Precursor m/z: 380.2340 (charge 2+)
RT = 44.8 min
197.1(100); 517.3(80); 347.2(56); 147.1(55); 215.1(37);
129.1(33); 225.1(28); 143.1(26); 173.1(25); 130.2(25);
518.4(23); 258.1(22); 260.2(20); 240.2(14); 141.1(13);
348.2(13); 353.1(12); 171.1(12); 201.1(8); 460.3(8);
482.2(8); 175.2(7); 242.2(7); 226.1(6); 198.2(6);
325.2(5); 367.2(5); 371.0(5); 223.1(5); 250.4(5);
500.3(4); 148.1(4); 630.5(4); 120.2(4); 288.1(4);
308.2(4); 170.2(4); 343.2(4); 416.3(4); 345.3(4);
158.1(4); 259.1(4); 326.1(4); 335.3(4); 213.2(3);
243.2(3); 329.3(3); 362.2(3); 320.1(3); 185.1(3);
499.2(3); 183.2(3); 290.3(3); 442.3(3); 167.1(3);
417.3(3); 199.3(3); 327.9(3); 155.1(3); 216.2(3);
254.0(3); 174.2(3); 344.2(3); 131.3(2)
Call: ELGLSIK [0.99]
PTMs: none | Calculated mass: 758.4538 Da | Precursor error: -0.5 ppm | Backbone bonds with an ion: 5 of 6
Identified fragments: y1 = 147.1; y2 = 260.2; y3 = 347.2; y4 = 460.3; y5 = 517.3; y1-H2O = 129.1; y2-H2O = 242.2; y4-H2O = 442.3; b2-H2O = 225.1; b5-H2O = 482.2; a2 = 215.1; y5 isotope = 518.4

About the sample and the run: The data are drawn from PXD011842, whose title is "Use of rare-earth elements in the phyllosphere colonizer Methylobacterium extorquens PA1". This one is from Methylorubrum extorquens PA1. Sample conditions: strain: PA1; material: bacterial cells; setting: in planta (Arabidopsis thaliana phyllosphere). Enzyme used for proteolysis: trypsin. Run on Orbitrap Fusion, fragmented with HCD. The fragment scans are low resolution (about ±0.5 m/z).